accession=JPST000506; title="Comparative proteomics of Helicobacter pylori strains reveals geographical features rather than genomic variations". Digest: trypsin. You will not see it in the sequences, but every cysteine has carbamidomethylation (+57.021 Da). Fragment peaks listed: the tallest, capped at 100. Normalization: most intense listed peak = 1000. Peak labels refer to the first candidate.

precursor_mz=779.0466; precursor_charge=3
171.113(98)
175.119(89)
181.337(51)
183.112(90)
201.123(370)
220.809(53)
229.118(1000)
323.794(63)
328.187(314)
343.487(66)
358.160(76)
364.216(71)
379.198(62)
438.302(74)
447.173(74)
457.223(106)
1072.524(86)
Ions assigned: 175.119 y1+ +R, 229.118 b2+ +VE, 328.187 b3+ +V, 457.223 b4+ +E, 201.123 a2+, 171.113 int. IG, 358.160 int. EVE
Top hit: VEVEVPEEYM(ox)GDVIGDLNRR [low]
Neutral mass: 2334.118 Da